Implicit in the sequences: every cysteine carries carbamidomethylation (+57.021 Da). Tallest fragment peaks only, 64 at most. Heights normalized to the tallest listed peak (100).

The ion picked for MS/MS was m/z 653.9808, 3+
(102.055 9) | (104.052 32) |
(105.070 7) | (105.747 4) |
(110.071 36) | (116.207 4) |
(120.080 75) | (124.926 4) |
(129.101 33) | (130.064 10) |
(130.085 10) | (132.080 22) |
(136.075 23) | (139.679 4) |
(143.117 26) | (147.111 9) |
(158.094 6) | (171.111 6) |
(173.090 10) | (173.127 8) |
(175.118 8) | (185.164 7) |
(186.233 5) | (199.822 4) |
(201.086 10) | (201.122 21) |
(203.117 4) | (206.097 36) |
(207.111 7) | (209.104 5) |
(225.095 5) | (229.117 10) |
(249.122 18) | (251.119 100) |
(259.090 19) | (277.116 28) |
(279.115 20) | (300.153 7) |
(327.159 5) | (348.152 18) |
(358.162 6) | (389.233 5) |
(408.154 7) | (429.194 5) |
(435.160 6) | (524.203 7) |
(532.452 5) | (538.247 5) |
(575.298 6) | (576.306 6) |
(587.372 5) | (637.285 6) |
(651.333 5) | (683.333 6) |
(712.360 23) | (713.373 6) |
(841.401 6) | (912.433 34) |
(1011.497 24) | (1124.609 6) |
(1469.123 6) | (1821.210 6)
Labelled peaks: 147.111 = y1 | 389.233 = y3 | 575.298 = y5 | 712.360 = y6 | 841.401 = y7 | 912.433 = y8 | 1011.497 = y9 | 1124.609 = y10 | 279.115 = b2 | 408.154 = b3 | 129.101 = y1-H2O | 130.085 = y1-NH3 | 683.333 = y12-NH3++ | 251.119 = a2 | 143.117 = int AV-CO | 171.111 = int AV | 173.090 = int EA-CO | 201.086 = int EA | 201.122 = int VE-CO | 229.117 = int VE | 249.122 = int FE-CO | 259.090 = int EE | 277.116 = int FE | 300.153 = int EAV | 348.152 = int FEA | 429.194 = int EAVE | 102.055 = Imm-E | 104.052 = Imm-M | 110.071 = Imm-H | 120.080 = Imm-F
First choice: MFEAVEELVAEHADLEK
Probability correct: 99%
PTMs: none
Elemental formula: C86H134N20O30S
Theoretical neutral mass: 1958.9295 Da
Matched intensity: 71%
Cleavages seen: 10 of 16
Protein's organism: Streptomyces coelicolor

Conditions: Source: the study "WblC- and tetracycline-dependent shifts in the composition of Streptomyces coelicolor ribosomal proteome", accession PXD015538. Organism: Streptomyces coelicolor A3(2). Sample details: strain: A3(2); material: 70S ribosome fraction; genotype: wild type; treatment: untreated. Digested with trypsin. Instrument: Q Exactive (fragmentation by HCD).